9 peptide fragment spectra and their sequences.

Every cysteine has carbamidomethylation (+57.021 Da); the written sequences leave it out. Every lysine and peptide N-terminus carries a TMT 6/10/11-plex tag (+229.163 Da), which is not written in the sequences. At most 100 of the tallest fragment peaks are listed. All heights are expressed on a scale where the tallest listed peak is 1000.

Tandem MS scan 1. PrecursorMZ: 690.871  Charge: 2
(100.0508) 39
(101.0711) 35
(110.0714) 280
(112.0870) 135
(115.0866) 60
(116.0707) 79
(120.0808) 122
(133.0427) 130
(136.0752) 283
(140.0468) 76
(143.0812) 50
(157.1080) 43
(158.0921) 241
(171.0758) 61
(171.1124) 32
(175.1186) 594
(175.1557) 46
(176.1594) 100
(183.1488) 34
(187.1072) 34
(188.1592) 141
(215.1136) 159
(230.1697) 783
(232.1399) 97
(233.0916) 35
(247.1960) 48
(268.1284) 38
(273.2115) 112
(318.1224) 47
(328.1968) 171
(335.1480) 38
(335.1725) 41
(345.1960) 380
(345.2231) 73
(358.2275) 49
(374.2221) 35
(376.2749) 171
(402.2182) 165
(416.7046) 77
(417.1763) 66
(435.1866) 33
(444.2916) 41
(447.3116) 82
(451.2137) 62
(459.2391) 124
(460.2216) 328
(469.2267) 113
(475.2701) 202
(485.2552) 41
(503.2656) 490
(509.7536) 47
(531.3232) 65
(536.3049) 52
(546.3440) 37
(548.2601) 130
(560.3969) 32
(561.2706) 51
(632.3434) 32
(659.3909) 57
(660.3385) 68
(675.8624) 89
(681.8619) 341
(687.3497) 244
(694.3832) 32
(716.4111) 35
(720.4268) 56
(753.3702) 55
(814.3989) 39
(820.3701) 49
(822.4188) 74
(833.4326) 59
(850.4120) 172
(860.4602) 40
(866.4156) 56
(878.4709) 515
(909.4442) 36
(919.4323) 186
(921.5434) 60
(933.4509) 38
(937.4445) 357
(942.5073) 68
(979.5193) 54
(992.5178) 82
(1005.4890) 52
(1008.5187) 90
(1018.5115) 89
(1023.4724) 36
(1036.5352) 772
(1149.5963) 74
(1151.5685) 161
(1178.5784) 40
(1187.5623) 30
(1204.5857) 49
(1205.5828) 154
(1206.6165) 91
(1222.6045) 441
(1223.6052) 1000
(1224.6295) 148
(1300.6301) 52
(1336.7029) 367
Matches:
- DGTPSYSVLGR (confident)
Fragment ions: y1 175.1186, y2 232.1399, y3 345.2231, y4 444.2916, y5 531.3232, y6 694.3832, y8 878.4709, y9 979.5193, b1 345.1960, b2 402.2182, b3 503.2656, b5 687.3497, b6 850.4120, b7 937.4445, b9 1149.5963, b10 1206.6165, y1-H2O 157.1080, y1-NH3 158.0921, y2-NH3 215.1136, y3-NH3 328.1968, y8-H2O 860.4602, b3-H2O 485.2552, b7-H2O 919.4323, b8-H2O 1018.5115, a2 374.2221, a3 475.2701, a6 822.4188, a7 909.4442, p-H2O++ 681.8619, int. LG 171.1124, int. SV 187.1072, int. PSYS 435.1866, R-NH3 immonium 112.0870, Y immonium 136.0752, tag ion 230.1697

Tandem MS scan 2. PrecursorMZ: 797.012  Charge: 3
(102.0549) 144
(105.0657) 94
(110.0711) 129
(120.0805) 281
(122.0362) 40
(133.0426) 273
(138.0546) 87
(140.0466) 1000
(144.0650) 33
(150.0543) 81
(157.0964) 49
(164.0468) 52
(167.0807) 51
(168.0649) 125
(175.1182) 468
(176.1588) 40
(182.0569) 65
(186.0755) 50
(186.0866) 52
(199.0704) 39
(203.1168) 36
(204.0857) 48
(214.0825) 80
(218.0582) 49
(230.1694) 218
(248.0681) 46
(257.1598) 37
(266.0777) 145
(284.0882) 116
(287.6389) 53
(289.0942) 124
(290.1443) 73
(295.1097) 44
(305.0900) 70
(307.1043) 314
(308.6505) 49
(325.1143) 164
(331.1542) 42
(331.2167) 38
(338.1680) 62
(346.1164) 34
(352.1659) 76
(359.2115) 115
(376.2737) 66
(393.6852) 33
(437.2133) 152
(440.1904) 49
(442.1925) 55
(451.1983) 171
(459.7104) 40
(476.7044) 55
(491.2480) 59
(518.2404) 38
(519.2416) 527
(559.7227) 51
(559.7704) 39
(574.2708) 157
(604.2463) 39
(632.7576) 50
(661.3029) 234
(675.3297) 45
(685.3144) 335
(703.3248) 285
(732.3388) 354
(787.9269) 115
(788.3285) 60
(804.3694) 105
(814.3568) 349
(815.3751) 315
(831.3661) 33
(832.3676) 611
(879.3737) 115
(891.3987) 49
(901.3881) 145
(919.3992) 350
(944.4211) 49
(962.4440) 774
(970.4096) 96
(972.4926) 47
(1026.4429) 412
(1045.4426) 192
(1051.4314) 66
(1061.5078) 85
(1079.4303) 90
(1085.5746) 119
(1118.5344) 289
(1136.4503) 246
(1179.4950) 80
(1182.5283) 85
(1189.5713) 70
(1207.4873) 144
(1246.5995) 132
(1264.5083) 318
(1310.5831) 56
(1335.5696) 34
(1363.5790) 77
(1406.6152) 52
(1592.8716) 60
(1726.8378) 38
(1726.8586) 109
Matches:
- ECPSESCGAGVFM[Oxidation]ASHFDR (confident)
Fragment ions: y1 175.1182, y2 290.1443, y3 437.2133, y4 574.2708, y4++ 287.6389, y5 661.3029, y5++ 331.1542, y6 732.3388, y7 879.3737, y7++ 440.1904, y8 1026.4429, y10 1182.5283, y12 1310.5831, b1 359.2115, b2 519.2416, b4 703.3248, b5 832.3676, b6 919.3992, b7 1079.4303, b8 1136.4503, b9 1207.4873, b10 1264.5083, b11 1363.5790, y7-CH4SO 815.3751, y8-CH4SO 962.4440, y9-CH4SO 1061.5078, y10-CH4SO 1118.5344, y11-CH4SO 1189.5713, y12-CH4SO 1246.5995, y13-CH4SO 1406.6152, b4-H2O 685.3144, b5-H2O 814.3568, b6-H2O 901.3881, a1 331.2167, a2 491.2480, a4 675.3297, a5 804.3694, a6 891.3987, a7 1051.4314, a9 1179.4950, int. GV 157.0964, int. GAG 186.0866, int. CG 218.0582, int. SC 248.0681, int. CGA 289.0942, int. FM[Oxidation] 295.1097, int. SCG 305.0900, int. CGAG 346.1164, int. GVFM[Oxidation] 451.1983, E immonium 102.0549, H immonium 110.0711, F immonium 120.0805, C(cam) immonium 133.0426, tag ion 230.1694

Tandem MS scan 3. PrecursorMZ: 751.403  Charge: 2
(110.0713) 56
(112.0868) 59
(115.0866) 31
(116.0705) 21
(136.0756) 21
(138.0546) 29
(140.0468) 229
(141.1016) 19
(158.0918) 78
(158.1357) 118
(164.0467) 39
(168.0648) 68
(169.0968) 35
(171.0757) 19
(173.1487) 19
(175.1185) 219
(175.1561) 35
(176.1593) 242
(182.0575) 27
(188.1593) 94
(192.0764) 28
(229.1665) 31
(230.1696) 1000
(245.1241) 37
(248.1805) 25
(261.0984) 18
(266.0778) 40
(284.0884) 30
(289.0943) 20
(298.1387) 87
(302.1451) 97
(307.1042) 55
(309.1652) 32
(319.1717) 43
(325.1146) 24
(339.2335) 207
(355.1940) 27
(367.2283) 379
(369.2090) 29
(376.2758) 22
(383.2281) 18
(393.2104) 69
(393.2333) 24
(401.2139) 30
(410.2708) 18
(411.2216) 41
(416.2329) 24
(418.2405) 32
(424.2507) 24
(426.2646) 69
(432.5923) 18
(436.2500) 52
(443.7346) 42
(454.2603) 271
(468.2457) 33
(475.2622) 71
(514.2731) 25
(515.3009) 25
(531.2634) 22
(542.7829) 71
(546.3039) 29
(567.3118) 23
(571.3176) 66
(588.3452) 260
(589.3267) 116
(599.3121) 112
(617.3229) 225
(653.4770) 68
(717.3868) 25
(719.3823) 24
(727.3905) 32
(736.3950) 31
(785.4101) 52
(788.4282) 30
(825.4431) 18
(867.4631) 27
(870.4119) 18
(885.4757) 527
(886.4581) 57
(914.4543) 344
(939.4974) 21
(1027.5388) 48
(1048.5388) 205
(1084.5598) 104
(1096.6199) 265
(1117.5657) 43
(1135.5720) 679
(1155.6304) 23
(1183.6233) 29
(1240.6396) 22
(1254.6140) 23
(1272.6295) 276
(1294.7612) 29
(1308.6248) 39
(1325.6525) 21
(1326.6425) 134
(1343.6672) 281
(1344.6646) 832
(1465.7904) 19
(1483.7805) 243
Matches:
- HSYPAEIGVGSR (confident)
Fragment ions: y1 175.1185, y3 319.1717, y4 418.2405, y5 475.2622, y6 588.3452, y7 717.3868, y8 788.4282, y9 885.4757, y10 1048.5388, y11 1135.5720, b1 367.2283, b2 454.2603, b3 617.3229, b5 785.4101, b6 914.4543, b7 1027.5388, b7++ 514.2731, b8 1084.5598, b8++ 542.7829, b9 1183.6233, b10 1240.6396, y1-NH3 158.0918, y2-NH3 245.1241, y3-NH3 302.1451, y4-NH3 401.2139, y6-NH3 571.3176, y9-H2O 867.4631, y11-H2O 1117.5657, b2-H2O 436.2500, b3-H2O 599.3121, a1 339.2335, a2 426.2646, a3 589.3267, a6 886.4581, a9 1155.6304, int. PA-CO 141.1016, int. PA 169.0968, int. PAE 298.1387, int. PAEI 411.2216, int. PAEIG 468.2457, int. PAEIGV 567.3118, H immonium 110.0713, R-NH3 immonium 112.0868, Y immonium 136.0756, tag ion 230.1696

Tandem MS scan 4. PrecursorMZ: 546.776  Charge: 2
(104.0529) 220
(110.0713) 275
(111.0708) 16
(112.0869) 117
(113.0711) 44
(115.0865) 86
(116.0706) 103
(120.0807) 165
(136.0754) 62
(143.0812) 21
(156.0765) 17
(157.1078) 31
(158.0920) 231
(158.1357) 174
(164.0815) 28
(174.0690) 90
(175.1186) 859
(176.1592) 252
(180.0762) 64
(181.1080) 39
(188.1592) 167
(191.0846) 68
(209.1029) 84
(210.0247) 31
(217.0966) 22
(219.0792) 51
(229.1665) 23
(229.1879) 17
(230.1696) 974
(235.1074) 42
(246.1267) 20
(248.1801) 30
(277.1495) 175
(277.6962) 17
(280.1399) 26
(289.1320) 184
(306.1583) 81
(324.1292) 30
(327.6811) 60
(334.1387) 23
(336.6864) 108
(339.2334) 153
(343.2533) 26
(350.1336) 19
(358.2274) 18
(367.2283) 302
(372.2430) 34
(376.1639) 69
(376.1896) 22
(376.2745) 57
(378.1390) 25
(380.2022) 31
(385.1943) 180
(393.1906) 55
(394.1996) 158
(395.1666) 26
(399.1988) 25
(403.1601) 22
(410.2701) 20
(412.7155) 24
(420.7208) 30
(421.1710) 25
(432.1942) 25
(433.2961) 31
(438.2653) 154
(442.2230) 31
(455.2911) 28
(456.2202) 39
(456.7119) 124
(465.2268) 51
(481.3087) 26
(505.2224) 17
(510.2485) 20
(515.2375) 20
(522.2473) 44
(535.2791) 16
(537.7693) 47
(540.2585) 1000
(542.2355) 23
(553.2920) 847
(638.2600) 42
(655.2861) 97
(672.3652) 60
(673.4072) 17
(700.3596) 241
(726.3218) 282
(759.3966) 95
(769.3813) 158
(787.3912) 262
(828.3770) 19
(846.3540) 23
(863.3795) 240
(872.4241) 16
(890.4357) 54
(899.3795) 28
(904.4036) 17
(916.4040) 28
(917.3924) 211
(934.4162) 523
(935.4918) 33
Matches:
- HADFSMR (confident)
Fragment ions: y1 175.1186, y2 306.1583, y3 393.1906, y4 540.2585, y5 655.2861, y6 726.3218, b1 367.2283, b2 438.2653, b3 553.2920, b4 700.3596, b5 787.3912, b5++ 394.1996, y1-H2O 157.1078, y1-NH3 158.0920, y2-NH3 289.1320, y3-NH3 376.1639, y4-H2O 522.2473, y5-NH3 638.2600, b3-H2O 535.2791, b5-H2O 769.3813, b5-H2O++ 385.1943, a1 339.2334, a2 410.2701, a4 672.3652, a5 759.3966, p-H2O++ 537.7693, int. SM-CO 191.0846, int. FS-H2O 217.0966, int. SM 219.0792, int. FS 235.1074, int. ADF 334.1387, int. DFS 350.1336, int. ADFS 421.1710, M immonium 104.0529, H immonium 110.0713, R-NH3 immonium 112.0869, F immonium 120.0807, tag ion 230.1696

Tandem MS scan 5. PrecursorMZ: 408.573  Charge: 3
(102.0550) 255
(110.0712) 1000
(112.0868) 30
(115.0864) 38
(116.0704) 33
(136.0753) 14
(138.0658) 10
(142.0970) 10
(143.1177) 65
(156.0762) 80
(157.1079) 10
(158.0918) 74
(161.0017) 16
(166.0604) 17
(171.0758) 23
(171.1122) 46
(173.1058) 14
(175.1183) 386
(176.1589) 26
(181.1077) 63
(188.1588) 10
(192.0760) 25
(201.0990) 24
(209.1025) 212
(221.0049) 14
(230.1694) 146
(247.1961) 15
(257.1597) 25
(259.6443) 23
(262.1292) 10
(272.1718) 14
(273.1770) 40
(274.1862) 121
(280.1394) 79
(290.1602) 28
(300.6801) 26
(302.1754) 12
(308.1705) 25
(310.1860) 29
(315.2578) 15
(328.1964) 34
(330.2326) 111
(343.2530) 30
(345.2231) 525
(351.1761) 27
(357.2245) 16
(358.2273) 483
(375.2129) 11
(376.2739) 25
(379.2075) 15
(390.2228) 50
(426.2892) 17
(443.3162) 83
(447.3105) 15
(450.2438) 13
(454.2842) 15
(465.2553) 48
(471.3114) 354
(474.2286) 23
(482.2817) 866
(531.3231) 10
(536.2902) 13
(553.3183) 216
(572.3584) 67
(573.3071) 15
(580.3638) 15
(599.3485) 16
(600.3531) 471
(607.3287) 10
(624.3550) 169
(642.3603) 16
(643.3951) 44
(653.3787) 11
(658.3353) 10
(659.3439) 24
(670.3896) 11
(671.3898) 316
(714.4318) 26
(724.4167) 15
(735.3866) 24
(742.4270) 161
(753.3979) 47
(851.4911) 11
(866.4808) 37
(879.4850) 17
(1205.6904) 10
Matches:
- QLEAAHAVR (confident)
Fragment ions: y1 175.1183, y2 274.1862, y3 345.2231, y4 482.2817, y5 553.3183, y6 624.3550, y7 753.3979, y8 866.4808, b1 358.2273, b2 471.3114, b3 600.3531, b4 671.3898, b5 742.4270, b6 879.4850, y1-H2O 157.1079, y1-NH3 158.0918, y2-NH3 257.1597, y3-NH3 328.1964, y4-NH3 465.2553, y5-NH3 536.2902, y6-NH3 607.3287, y7-H2O 735.3866, b2-NH3 454.2842, b4-H2O 653.3787, b5-H2O 724.4167, a1 330.2326, a2 443.3162, a3 572.3584, a4 643.3951, a5 714.4318, a6 851.4911, int. AV-CO 143.1177, int. AV 171.1122, int. AH-CO 181.1077, int. AH 209.1025, int. AAH 280.1394, int. HAV 308.1705, int. AAHA 351.1761, int. AHAV 379.2075, E immonium 102.0550, H immonium 110.0712, R-NH3 immonium 112.0868, tag ion 230.1694

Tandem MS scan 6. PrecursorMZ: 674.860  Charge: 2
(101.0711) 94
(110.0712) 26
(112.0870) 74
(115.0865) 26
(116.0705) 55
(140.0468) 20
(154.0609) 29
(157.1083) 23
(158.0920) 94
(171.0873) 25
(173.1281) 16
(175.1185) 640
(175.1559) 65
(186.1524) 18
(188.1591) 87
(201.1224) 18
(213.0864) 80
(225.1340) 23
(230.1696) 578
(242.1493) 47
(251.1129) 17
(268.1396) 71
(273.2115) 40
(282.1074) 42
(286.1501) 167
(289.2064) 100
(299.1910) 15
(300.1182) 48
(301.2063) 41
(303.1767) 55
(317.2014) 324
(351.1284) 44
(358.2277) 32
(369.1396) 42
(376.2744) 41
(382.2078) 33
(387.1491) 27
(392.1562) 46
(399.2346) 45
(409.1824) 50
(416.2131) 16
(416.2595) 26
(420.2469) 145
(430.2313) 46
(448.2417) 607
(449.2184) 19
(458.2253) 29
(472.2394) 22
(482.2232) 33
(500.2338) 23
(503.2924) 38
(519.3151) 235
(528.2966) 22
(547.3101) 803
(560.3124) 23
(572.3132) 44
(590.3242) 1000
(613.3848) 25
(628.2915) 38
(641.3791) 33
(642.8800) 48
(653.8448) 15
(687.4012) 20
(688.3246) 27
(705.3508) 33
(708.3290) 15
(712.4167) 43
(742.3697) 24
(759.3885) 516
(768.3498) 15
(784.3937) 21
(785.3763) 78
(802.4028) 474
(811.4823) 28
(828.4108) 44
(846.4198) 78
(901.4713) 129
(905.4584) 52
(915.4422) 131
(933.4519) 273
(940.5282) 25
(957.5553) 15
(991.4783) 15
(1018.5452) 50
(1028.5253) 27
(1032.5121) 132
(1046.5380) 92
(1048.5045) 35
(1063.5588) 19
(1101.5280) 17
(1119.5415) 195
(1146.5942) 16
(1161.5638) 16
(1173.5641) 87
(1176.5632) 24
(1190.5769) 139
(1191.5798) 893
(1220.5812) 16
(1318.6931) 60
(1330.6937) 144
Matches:
- SMVPDSSLQR (confident)
Fragment ions: y1 175.1185, y2 303.1767, y3 416.2595, y4 503.2924, y5 590.3242, y6 705.3508, y7 802.4028, y8 901.4713, y9 1032.5121, b1 317.2014, b2 448.2417, b3 547.3101, b5 759.3885, b6 846.4198, b7 933.4519, b8 1046.5380, y1-H2O 157.1083, y1-NH3 158.0920, y2-NH3 286.1501, y3-NH3 399.2346, y5-H2O 572.3132, y6-NH3 688.3246, y7-H2O 784.3937, y7-NH3 785.3763, b2-H2O 430.2313, b6-H2O 828.4108, b7-H2O 915.4422, b8-H2O 1028.5253, a1 289.2064, a2 420.2469, a3 519.3151, a7 905.4584, a8 1018.5452, int. SL-CO 173.1281, int. SL 201.1224, int. PD 213.0864, int. LQ 242.1493, int. PDS-H2O 282.1074, int. PDS 300.1182, int. PDSS 387.1491, int. SSLQ 416.2131, int. PDSSL 500.2338, int. PDSSLQ 628.2915, Q immonium 101.0711, R-NH3 immonium 112.0870, tag ion 230.1696

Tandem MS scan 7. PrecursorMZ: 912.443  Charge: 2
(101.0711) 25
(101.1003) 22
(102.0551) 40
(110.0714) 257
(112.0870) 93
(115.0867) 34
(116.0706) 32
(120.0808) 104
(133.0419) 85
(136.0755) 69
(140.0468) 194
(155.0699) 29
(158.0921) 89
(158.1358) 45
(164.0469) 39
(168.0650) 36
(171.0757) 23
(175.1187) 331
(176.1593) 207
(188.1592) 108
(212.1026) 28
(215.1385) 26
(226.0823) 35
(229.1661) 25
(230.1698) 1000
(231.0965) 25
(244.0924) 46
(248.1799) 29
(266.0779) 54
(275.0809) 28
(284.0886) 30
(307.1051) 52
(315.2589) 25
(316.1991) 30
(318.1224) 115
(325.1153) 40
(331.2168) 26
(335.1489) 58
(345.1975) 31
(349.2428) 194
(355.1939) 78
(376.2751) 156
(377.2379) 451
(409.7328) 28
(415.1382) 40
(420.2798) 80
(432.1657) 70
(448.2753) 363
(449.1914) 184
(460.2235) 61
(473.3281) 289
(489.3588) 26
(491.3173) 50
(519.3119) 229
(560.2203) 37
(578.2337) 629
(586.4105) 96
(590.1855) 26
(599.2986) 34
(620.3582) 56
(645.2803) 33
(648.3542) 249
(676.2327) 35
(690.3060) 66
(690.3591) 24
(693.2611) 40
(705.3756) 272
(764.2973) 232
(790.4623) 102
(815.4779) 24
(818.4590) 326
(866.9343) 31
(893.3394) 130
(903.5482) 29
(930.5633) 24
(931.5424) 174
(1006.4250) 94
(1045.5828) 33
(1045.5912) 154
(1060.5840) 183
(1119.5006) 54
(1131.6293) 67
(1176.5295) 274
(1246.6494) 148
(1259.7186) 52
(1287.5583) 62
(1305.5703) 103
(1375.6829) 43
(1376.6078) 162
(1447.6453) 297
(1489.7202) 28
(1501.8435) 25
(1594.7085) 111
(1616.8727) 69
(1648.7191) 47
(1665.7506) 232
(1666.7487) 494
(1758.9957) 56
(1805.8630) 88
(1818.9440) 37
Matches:
- FAAEGLLEADENCR (confident)
Fragment ions: y1 175.1187, y2 335.1489, y3 449.1914, y4 578.2337, y5 693.2611, y6 764.2973, y7 893.3394, y8 1006.4250, y9 1119.5006, y10 1176.5295, y11 1305.5703, y12 1376.6078, y13 1447.6453, b1 377.2379, b2 448.2753, b3 519.3119, b4 648.3542, b5 705.3756, b6 818.4590, b7 931.5424, b8 1060.5840, b9 1131.6293, b10 1246.6494, b11 1375.6829, y1-NH3 158.0921, y2-NH3 318.1224, y3-NH3 432.1657, y4-H2O 560.2203, y5-NH3 676.2327, y11-H2O 1287.5583, a1 349.2428, a2 420.2798, a3 491.3173, a4 620.3582, a6 790.4623, a7 903.5482, int. EN-H2O 226.0823, int. EN 244.0924, int. NC 275.0809, E immonium 102.0551, R-NH3 immonium 112.0870, F immonium 120.0808, C(cam) immonium 133.0419, tag ion 230.1698

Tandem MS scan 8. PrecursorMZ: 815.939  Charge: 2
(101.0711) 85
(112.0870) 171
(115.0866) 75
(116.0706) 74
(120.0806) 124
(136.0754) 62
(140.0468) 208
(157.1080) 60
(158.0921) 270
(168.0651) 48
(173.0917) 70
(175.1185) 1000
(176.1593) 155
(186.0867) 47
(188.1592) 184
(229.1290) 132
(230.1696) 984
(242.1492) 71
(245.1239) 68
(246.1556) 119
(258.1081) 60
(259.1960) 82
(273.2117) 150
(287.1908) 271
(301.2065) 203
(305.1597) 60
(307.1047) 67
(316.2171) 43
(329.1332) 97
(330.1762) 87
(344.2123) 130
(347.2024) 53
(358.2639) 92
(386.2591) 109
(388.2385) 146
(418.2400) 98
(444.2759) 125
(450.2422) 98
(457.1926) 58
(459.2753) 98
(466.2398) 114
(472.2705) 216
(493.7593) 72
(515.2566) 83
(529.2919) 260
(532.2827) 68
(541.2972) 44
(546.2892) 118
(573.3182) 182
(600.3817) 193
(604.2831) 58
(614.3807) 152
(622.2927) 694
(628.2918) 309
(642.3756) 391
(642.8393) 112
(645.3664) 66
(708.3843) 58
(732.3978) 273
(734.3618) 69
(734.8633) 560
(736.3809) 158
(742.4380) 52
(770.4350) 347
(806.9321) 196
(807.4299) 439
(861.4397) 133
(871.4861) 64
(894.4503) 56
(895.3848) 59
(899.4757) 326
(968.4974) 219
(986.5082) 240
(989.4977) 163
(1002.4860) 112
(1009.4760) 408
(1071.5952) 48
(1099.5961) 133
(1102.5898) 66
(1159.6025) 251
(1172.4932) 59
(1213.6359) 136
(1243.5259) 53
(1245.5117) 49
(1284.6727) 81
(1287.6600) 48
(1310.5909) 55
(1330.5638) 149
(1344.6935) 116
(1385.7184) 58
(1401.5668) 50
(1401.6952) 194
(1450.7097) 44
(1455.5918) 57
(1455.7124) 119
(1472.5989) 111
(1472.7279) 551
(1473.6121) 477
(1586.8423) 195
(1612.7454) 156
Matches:
- GGQGLQESLNATAR (confident)
Fragment ions: y1 175.1185, y2 246.1556, y3 347.2024, y4 418.2400, y5 532.2827, y6 645.3664, y7 732.3978, y8 861.4397, y9 989.4977, y10 1102.5898, y11 1159.6025, y12 1287.6600, y13 1344.6935, b1 287.1908, b2 344.2123, b3 472.2705, b4 529.2919, b5 642.3756, b6 770.4350, b7 899.4757, b8 986.5082, b9 1099.5961, b10 1213.6359, b11 1284.6727, b12 1385.7184, y1-H2O 157.1080, y1-NH3 158.0921, y2-NH3 229.1290, y3-NH3 330.1762, y5-NH3 515.2566, b8-H2O 968.4974, a1 259.1960, a2 316.2171, a3 444.2759, a5 614.3807, a6 742.4380, a7 871.4861, a9 1071.5952, p-H2O++ 806.9321, p-NH3++ 807.4299, int. AT 173.0917, int. GQ 186.0867, int. LQ 242.1492, int. QE 258.1081, Q immonium 101.0711, R-NH3 immonium 112.0870, tag ion 230.1696

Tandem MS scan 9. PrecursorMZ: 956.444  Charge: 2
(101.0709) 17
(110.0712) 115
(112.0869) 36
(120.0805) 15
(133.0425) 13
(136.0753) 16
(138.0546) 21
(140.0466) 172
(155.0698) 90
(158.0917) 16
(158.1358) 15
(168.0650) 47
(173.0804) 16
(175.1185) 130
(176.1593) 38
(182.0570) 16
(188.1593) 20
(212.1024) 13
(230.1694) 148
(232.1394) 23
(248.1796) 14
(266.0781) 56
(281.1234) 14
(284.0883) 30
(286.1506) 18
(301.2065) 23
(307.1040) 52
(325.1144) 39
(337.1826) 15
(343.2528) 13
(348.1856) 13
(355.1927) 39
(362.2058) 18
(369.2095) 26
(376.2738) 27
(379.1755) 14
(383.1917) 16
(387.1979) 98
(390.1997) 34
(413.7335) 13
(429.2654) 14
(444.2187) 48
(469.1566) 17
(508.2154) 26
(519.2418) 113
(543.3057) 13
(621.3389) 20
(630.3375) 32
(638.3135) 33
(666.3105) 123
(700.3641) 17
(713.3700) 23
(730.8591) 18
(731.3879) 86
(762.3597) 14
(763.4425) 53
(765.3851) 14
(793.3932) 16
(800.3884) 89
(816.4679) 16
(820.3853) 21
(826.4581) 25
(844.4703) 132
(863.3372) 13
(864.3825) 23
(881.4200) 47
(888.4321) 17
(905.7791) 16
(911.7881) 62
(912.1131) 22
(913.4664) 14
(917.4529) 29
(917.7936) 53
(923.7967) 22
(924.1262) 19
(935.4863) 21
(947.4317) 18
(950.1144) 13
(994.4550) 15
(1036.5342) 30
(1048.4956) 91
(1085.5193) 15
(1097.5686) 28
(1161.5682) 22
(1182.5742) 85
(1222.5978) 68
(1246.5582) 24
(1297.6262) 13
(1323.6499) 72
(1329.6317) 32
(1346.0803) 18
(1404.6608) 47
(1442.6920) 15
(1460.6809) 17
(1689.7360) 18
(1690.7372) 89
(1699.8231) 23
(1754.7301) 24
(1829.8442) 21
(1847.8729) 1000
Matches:
- CEFPGLDIQDEM[Oxidation]GR (confident)
Fragment ions: y1 175.1185, y2 232.1394, y3 379.1755, y4 508.2154, y7 864.3825, y11 1246.5582, b1 390.1997, b2 519.2418, b3 666.3105, b5 820.3853, b7 1048.4956, b8 1161.5682, b10 1404.6608, y1-NH3 158.0917, y4-CH4SO 444.2187, y7-CH4SO 800.3884, y10-CH4SO 1085.5193, y11-CH4SO 1182.5742, y12-CH4SO 1329.6317, a1 362.2058, a3 638.3135, p-H2O++ 947.4317, Q immonium 101.0709, R-NH3 immonium 112.0869, F immonium 120.0805, C(cam) immonium 133.0425, tag ion 230.1694

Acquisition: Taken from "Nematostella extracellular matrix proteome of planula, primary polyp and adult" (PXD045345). Sample source (organism): Nematostella vectensis. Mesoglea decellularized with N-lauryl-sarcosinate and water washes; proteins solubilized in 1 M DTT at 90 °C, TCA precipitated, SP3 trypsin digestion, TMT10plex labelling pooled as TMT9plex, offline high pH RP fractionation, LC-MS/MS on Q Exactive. The sample was digested using trypsin. Acquisition was done on Q Exactive.